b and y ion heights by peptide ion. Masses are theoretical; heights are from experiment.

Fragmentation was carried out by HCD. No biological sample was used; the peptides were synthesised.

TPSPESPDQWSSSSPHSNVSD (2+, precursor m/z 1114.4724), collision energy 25
	199.108,14 [b2]
	286.140,14 [b3]
	512.235,25 [b5]
	521.220,5 [y5]
	599.267,30 [b6]
	658.279,9 [y6]
	755.332,52 [y7]
	811.347,17 [b8]
	815.342,4 [y15++]
	842.364,16 [y8]
	854.366,26 [b16++]
	858.858,6 [y16++]
	897.882,16 [b17++]
	929.396,10 [y9]
	939.405,11 [b9]
	954.903,27 [b18++]
	971.906,100 [y18++]
	1004.438,81 [b19++]
	1015.422,47 [y19++]
	1016.428,16 [y10]
	1047.954,25 [b20++]
	1063.948,25 [y20++]
	1103.460,29 [y11]
	1125.485,12 [b10]
	1212.517,8 [b11]
	1289.539,16 [y12]
	1417.598,9 [y13]
	1473.613,9 [b14]
	1629.678,18 [y15]
	1716.710,7 [y16]

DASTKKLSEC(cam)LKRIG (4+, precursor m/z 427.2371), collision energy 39
	187.071,52 [b2]
	189.123,22 [y2]
	211.118,5 [b6+++]
	293.705,11 [y5++]
	345.224,52 [y3]
	373.721,62 [y6++]
	438.242,16 [y7++]
	444.599,22 [y11+++]
	473.319,100 [y4]
	478.282,15 [y12+++]
	481.758,88 [y8++]
	507.292,24 [y13+++]
	530.971,6 [y14+++]
	538.300,78 [y9++]
	586.404,65 [y5]
	602.348,89 [y10++]
	666.395,29 [y11++]
	746.434,66 [y6]
	875.477,24 [y7]
	962.509,55 [y8]
	1075.593,32 [y9]
	1203.688,7 [y10]

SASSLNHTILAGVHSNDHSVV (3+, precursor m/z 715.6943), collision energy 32
	118.086,5 [y1]
	159.076,57 [b2]
	217.155,23 [y2]
	246.108,13 [b3]
	304.187,3 [y3]
	333.140,6 [b4]
	399.691,6 [b8++]
	441.246,10 [y4]
	446.225,4 [b5]
	447.707,19 [y8++]
	456.233,8 [b9++]
	497.241,5 [y9++]
	512.775,4 [b10++]
	556.273,11 [y5]
	560.267,4 [b6]
	670.315,9 [y6]
	694.868,14 [b14++]
	697.326,18 [b7]
	724.878,8 [y14++]
	738.384,8 [b15++]
	757.348,25 [y7]
	793.408,5 [y15++]
	798.374,24 [b8]
	850.429,12 [y16++]
	852.919,100 [b17++]
	894.406,32 [y8]
	906.971,4 [y17++]
	911.458,31 [b9]
	921.448,24 [b18++]
	950.487,6 [y18++]
	964.964,7 [b19++]
	993.475,5 [y9]
	994.003,9 [y19++]
	1024.542,26 [b10]
	1050.496,13 [y10]
	1095.579,17 [b11]
	1121.533,16 [y11]
	1152.601,34 [b12]
	1234.617,16 [y12]
	1251.669,27 [b13]
	1347.702,10 [y13]
	1448.749,8 [y14]

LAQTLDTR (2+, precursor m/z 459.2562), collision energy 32
	175.119,41 [y1]
	185.128,49 [b2]
	252.642,5 [y4++]
	276.167,100 [y2]
	313.187,11 [b3]
	367.196,7 [y6++]
	391.194,30 [y3]
	414.235,4 [b4]
	504.278,30 [y4]
	605.325,78 [y5]
	642.346,5 [b6]
	733.384,64 [y6]
	804.421,44 [y7]

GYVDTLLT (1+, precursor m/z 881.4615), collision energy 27
	221.092,27 [b2]
	233.150,12 [y2]
	320.160,21 [b3]
	346.234,2 [y3]
	435.187,31 [b4]
	536.235,57 [b5]
	562.308,3 [y5]
	649.319,100 [b6]
	762.403,39 [b7]

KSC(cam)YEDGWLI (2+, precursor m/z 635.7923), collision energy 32
	132.102,70 [y1]
	216.134,4 [b2]
	245.186,80 [y2]
	376.165,7 [b3]
	392.153,27 [b6++]
	513.703,6 [b8++]
	539.228,8 [b4]
	570.245,2 [b9++]
	668.271,19 [b5]
	783.298,23 [b6]
	840.319,49 [b7]
	1026.399,100 [b8]
	1139.483,20 [b9]

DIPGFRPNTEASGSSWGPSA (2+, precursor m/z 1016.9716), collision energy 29
	177.087,9 [y2]
	229.118,10 [b2]
	274.140,100 [y3]
	331.161,71 [y4]
	517.241,22 [y5]
	604.273,8 [y6]
	686.362,12 [b6]
	902.916,47 [y18++]
	998.505,28 [b9]
	1127.548,13 [b10]
	1198.585,10 [b11]

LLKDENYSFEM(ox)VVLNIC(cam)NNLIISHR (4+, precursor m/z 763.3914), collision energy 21
	175.119,2 [y1]
	227.175,6 [b2]
	313.193,2 [y5++]
	399.210,7 [y3]
	438.727,4 [b7++]
	482.243,8 [b8++]
	512.294,9 [y4]
	522.624,2 [y13+++]
	555.647,3 [y14+++]
	555.777,6 [b9++]
	563.793,7 [y9++]
	599.340,2 [b5]
	604.659,7 [y15+++]
	620.298,21 [b10++]
	625.378,6 [y5]
	647.673,13 [y16+++]
	677.356,42 [y11++]
	693.816,30 [b11++]
	696.696,17 [y17+++]
	713.383,6 [b6]
	725.706,7 [y18+++]
	733.898,76 [y12++]
	743.350,30 [b12++]
	780.061,5 [y19+++]
	783.433,100 [y13++]
	792.884,17 [b13++]
	832.967,46 [y14++]
	849.426,5 [b14++]
	876.446,10 [b7]
	906.485,37 [y15++]
	942.130,6 [y23+++]
	962.990,4 [b16++]
	963.478,18 [b8]
	966.548,3 [y8]
	971.006,25 [y16++]
	1044.540,12 [y17++]
	1088.056,6 [y18++]
	1110.547,9 [b9]
	1126.579,3 [y9]
	1239.589,4 [b10]
	1386.625,3 [b11]
	1485.693,2 [b12]

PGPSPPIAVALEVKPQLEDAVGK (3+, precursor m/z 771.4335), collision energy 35
	147.113,39 [y1]
	155.081,77 [b2]
	204.134,78 [y2]
	252.134,12 [b3]
	303.203,18 [y3]
	339.166,46 [b4]
	374.240,28 [y4]
	436.219,17 [b5]
	478.756,32 [y9++]
	489.267,16 [y5]
	542.803,13 [y10++]
	618.309,7 [y6]
	646.356,18 [b7]
	713.401,15 [y13++]
	717.393,36 [b8]
	731.393,15 [y7]
	748.920,10 [y14++]
	798.454,9 [y15++]
	816.461,24 [b9]
	833.972,17 [y16++]
	859.452,14 [y8]
	887.499,22 [b10]
	939.041,28 [y18++]
	956.505,100 [y9]
	987.567,76 [y19++]
	1000.583,18 [b11]
	1084.600,23 [y10]
	1108.120,10 [y22++]
	1129.625,17 [b12]
	1183.668,17 [y11]
	1228.694,13 [b13]
	1312.711,10 [y12]
	1425.795,11 [y13]
	1496.832,14 [y14]